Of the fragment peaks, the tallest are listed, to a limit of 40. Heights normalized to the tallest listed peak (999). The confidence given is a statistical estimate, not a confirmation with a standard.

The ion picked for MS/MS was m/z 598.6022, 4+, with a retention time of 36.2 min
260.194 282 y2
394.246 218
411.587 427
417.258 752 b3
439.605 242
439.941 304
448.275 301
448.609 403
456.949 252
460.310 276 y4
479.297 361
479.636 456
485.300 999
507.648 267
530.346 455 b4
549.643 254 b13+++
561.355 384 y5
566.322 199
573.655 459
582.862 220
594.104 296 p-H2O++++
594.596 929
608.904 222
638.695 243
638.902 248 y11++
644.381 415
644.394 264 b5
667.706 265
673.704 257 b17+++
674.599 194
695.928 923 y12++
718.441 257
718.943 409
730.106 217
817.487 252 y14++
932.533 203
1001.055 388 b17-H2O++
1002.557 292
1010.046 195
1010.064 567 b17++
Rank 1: RFLLNNDKNIRYVALTSLLK - 99%
Theoretical neutral mass: 2390.3798 Da
Intensity explained: 38%
Bond coverage: 11 of 19
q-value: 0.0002
Species: Mus musculus
Order not fixed by the main ion series: R1-L3, D7-K8, I10-V13, A14-L15, L19-K20

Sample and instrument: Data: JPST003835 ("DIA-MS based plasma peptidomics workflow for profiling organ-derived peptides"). Taxon: Mus musculus. Endogenous peptide extraction from mouse plasma (6 µL equivalent) and organs (400 µg equivalent); timsTOF HT LC-MS with DDA and DIA acquisition; some liver DDA runs compare precursor charge ranges 1-5 and 2-5. Conditions of this sample: material: kidney; extract: endogenous peptide extract. The samples were not digested with a protease. The peptides were measured on timsTOF HT.